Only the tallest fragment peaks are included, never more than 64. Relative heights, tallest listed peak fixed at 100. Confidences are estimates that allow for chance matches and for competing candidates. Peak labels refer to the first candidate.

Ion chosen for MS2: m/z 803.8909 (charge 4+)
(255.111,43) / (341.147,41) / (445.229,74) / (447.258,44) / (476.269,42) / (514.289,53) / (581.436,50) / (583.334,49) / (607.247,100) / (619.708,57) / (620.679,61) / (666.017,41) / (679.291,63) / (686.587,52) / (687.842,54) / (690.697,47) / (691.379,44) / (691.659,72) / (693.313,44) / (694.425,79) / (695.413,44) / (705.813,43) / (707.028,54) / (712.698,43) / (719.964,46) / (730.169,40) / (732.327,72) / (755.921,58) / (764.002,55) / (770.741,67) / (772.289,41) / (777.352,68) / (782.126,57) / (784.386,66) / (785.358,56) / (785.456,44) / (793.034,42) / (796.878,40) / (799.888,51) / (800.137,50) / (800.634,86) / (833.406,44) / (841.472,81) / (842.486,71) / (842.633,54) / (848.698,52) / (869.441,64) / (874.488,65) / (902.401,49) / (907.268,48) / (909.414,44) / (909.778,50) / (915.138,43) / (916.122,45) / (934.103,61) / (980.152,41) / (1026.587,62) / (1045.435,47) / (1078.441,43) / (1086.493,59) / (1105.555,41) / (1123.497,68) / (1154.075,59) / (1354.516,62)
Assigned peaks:
694.43	y6
841.47	y7 +F
755.92	y13^2+
620.68	y16^3+ +IHV
1154.08	y20^2+
869.44	y23^3+ +AVE
915.14	y24^3+ +H
341.15	b3 +[-17.0265]-QQT
607.25	b5 +EH
777.35	b7 +AV
1078.44	b10 +EGD
902.40	b24^3+
476.27	y8-H2O^2+
447.26	int. FSVL
Best hit: [-17.0265]-QQTEHAVEGDC[+57.0215]DIHVLKQDGQFSVLFTK
Est. probability: 90%
Next best: nothing close
Formula: C140H214N38O47S
Theoretical neutral mass: 3211.5244 Da
Backbone bonds with an ion: 11 of 27
Residues whose order the peaks leave open: Q1-T3, A6-V7, G9-D10, C11-D12, I13-V15, L16-Q21, S23-V24, L25-K28

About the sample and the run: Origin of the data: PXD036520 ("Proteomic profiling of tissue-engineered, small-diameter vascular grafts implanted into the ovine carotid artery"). Source organism: Ovis aries. Proteomic profiling of biodegradable small-diameter tissue-engineered vascular grafts explanted from the sheep carotid artery after long-term implantation, to find molecular signatures of graft remodelling or failure. Grafts are compared with intact contralateral carotid arteries from the same animals. Digestion was done with trypsin. Spectra were acquired on timsTOF Pro.